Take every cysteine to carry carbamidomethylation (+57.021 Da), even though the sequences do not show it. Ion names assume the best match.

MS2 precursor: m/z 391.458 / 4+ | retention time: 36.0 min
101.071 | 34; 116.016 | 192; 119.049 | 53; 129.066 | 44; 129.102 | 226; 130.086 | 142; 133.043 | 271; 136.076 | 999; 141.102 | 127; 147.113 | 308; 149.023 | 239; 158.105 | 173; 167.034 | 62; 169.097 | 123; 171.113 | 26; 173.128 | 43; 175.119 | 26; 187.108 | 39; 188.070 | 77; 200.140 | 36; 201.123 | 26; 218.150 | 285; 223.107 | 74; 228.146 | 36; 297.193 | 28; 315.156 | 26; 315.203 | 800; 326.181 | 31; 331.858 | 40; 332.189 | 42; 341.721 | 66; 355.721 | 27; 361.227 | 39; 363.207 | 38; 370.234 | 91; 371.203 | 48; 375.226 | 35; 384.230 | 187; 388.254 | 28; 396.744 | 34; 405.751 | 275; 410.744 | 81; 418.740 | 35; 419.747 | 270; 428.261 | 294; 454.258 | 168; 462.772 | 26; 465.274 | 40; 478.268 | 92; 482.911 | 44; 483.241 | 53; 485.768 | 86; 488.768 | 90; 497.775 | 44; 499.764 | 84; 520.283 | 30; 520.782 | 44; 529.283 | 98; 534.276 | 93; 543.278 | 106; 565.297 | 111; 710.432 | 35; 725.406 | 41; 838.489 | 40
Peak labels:
ion	m/z
internal-GA-CO	101.071
internal-GA	129.066
y_1-H2O	129.102
y_1-NH3	130.086
imm C(cam)	133.043
imm Y	136.076
internal-PA-CO	141.102
y_1	147.113
y_3 2+	158.105
internal-PA	169.097
internal-IG	171.113
y_2-H2O	200.140
y_2-NH3	201.123
y_2	218.150
b_2	228.146
y_3-H2O	297.193
y_3	315.203
b_7 2+	355.721
b_8-H2O 2+	375.226
b_8 2+	384.230
b_9-H2O 2+	410.744
b_9 2+	419.747
y_4	478.268
b_10 2+	499.764
b_11-H2O 2+	534.276
b_11 2+	543.278
y_5	565.297
b_7	710.432
b_9	838.489
Shortlist:
1. ARKPGSIGACSYPAK | high, 99%
Modified residues: only the fixed ones; Calculated mass: 1561.8035 Da; Bonds covered: 9 of 14; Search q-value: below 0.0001; Neutral mass: 1561.803 Da; Order not shown by the fragments: A1-R2, K3-I7

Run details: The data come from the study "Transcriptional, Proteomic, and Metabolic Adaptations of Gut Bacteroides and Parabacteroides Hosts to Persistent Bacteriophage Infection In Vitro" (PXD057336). Proteins were cut into peptides with trypsin. MS instrument: Orbitrap Exploris 480 | fragmentation: HCD.